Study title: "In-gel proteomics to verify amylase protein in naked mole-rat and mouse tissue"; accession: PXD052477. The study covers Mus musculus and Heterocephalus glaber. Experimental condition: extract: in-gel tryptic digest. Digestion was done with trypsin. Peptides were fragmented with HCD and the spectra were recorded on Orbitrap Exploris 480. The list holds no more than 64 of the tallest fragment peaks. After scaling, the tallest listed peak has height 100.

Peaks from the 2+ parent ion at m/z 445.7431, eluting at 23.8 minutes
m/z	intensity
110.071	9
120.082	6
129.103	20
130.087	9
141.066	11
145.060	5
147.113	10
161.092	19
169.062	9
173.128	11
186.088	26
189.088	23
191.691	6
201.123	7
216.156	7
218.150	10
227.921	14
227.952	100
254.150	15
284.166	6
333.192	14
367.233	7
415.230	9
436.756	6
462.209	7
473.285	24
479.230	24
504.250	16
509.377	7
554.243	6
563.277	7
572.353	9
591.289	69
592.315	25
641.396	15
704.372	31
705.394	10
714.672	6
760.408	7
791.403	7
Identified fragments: 186.088 is b2, 592.315 is y5, 479.230 is y4, 129.103 is y1-H2O, 641.396 is y6-CH4SO, 147.113 is y1, 218.150 is y2, 705.394 is y6, 169.062 is b2-NH3, 130.087 is y1-NH3, 415.230 is y4-CH4SO, 201.123 is y2-NH3
Assignment: ANLLNM(ox)AK, 99%
PTMs: oxidation on M6 | Calculated mass: 889.4691 Da | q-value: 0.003 | Measured neutral mass: 889.472 Da